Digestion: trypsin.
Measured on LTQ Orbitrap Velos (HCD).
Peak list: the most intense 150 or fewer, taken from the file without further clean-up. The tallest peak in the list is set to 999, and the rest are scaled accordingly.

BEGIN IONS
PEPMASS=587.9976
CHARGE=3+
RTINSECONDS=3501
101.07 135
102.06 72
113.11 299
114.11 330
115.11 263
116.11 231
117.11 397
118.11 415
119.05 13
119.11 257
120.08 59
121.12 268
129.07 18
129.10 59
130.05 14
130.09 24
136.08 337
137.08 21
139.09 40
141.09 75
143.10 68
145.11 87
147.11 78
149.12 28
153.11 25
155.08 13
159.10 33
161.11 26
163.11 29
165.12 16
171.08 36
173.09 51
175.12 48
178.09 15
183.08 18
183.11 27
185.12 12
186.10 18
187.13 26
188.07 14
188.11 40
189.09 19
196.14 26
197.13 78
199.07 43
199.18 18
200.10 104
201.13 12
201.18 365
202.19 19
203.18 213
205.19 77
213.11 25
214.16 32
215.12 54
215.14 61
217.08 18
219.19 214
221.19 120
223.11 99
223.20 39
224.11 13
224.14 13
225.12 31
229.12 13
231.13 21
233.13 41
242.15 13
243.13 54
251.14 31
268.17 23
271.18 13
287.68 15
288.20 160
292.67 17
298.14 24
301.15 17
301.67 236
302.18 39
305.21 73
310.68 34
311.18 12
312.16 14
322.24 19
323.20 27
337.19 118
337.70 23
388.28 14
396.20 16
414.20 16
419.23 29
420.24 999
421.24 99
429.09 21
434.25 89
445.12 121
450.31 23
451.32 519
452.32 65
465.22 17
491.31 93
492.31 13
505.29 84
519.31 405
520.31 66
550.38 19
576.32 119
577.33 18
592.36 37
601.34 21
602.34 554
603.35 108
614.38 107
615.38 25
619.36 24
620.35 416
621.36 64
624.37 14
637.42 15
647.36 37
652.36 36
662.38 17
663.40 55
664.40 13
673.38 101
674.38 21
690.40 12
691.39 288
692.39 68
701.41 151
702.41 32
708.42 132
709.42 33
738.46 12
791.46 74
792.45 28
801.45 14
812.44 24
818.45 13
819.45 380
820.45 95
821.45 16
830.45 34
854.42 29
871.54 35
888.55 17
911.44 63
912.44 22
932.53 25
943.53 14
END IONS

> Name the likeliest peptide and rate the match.
1. (+304.21)-DVTAQLESYK(+304.21) 99%

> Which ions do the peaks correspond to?
101.07 immonium Q, 102.06 immonium E, 113.11 reporter ion, 114.11 reporter ion, 115.11 reporter ion, 116.11 reporter ion, 117.11 reporter ion, 118.11 reporter ion, 119.11 reporter ion, 121.12 reporter ion, 136.08 immonium Y, 137.08 immonium Y 13C, 155.08 TA-H2O internal, 173.09 TA internal, 183.11 VT-H2O internal, 189.09 ES-CO internal, 199.07 ES-H2O internal, 200.10 AQ internal, 201.13 VT internal, 214.16 QL-CO internal, 215.14 LE-CO internal, 217.08 ES internal, 225.12 LE-H2O internal, 242.15 QL internal, 243.13 LE internal, 301.15 TAQ internal, 305.21 whole tag, 420.24 b1, 421.24 b1 13C, 451.32 y1, 452.32 y1 13C, 491.31 a2, 492.31 a2 13C, 519.31 b2, 520.31 b2 13C, 592.36 a3, 602.34 b3-H2O, 603.35 b3-H2O 13C, 614.38 y2, 615.38 y2 13C, 620.35 b3, 621.36 b3 13C, 663.40 a4, 664.40 a4 13C, 673.38 b4-H2O, 674.38 b4-H2O 13C, 691.39 b4, 692.39 b4 13C, 701.41 y3, 702.41 y3 13C, 791.46 a5, 792.45 a5 13C, 812.44 y4-H2O, 819.45 b5, 820.45 b5 13C, 821.45 b5 13C2, 830.45 y4, 932.53 b6, 943.53 y5

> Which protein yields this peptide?
Hyaluronan-mediated motility receptor (Hmmr, P97779, Rattus norvegicus), residues 239 to 248.

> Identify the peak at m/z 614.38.
m/z 614.38: y2, the last 2 residues (YK), charge 1+.

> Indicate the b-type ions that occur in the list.
b1, b2, b3, b4, b5 and b6.

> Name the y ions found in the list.
y1, y2, y3, y4 and y5.